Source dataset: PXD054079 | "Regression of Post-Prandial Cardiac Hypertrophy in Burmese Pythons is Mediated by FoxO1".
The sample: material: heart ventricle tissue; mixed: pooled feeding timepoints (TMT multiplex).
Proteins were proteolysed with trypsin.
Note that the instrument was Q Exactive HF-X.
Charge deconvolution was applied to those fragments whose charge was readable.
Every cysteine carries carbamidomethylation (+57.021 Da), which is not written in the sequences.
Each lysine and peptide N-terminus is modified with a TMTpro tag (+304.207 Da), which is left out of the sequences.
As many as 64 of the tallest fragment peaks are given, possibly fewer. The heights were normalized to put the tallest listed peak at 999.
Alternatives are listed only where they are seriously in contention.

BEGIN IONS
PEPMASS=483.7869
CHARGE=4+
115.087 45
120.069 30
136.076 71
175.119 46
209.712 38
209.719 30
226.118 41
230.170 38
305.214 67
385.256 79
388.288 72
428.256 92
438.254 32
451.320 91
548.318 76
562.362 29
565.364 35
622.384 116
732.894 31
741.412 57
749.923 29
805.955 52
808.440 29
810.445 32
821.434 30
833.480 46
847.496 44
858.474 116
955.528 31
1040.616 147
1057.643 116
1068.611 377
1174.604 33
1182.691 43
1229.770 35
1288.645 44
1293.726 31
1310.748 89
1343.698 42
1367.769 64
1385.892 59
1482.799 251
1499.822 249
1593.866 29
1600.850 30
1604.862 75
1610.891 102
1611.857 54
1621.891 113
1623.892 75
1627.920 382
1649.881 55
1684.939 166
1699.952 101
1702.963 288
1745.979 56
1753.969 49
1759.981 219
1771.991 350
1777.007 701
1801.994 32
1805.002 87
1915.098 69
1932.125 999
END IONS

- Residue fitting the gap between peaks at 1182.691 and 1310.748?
  Observed 128.057, residue mass 128.059, matched to glutamine (Q).

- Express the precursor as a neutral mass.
  Evaluating 4 × (m/z − 1.00728) gives 1931.118 Da.

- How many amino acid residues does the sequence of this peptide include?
  11 residues in total.

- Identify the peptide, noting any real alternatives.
  REERPLPQGNK
Est. probability: 99%

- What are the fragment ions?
  intact tag = 305.21 | b4 2+ = 438.25 | y1 = 451.32 | a2 = 562.36 | y2 = 565.36 | y3 = 622.38 | b10-NH3 2+ = 732.89 | b10 2+ = 741.41 | y5 = 847.50 | b4-NH3 = 858.47 | b5-NH3 = 955.53 | b6-NH3 = 1068.61 | b7 = 1182.69 | b8-NH3 = 1293.73 | b8 = 1310.75 | b9 = 1367.77 | precursor = 1932.13

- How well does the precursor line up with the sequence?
  -0.7 ppm, based on a calculated m/z of 483.7872.

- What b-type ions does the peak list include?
  b4, b7, b8, b9 and b10.

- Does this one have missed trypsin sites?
  Yes: after R1 (1 in all).

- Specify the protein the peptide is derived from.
  Transforming growth factor beta receptor type 3 isoform X1 (TGFBR3, A0A9F2KWS4), residues 148 to 158.